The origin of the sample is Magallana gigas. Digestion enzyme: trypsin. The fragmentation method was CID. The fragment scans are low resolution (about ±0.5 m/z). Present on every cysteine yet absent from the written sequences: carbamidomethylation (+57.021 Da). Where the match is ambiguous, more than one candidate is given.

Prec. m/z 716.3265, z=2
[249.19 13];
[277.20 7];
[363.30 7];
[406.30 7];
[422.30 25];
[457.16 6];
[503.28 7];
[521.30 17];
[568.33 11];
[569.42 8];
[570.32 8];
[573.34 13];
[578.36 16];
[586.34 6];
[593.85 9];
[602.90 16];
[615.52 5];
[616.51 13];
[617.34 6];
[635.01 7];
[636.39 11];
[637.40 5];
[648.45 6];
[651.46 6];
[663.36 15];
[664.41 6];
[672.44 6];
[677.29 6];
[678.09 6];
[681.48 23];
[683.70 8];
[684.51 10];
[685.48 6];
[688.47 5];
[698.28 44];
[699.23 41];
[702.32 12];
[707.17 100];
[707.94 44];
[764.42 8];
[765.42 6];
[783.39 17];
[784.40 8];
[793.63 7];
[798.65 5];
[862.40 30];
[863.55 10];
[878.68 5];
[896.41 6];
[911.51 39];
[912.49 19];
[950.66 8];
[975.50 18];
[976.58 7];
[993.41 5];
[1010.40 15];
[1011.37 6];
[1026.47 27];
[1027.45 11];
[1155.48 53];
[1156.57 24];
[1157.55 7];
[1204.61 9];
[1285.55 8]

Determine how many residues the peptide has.
Peptide length = 11 residues.

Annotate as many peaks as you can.
a2 (249.19), b2 (277.20), b3 (406.30), y3 (422.30), b4-H2O (503.28), b4 or y4 (521.30), y9++ (578.36), y10++ (635.01), prec-H2O++ (707.17), y7 (911.51), y7 isotope (912.49), b8-NH3 (993.41), b8 (1010.40), b8 isotope (1011.37), y8 (1026.47), y8 isotope (1027.45), y9 (1155.48), y9 isotope (1156.57), b9 (1157.55), b10 (1285.55)

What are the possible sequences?
YIEDM(+15.99)NEVFQK [0.99]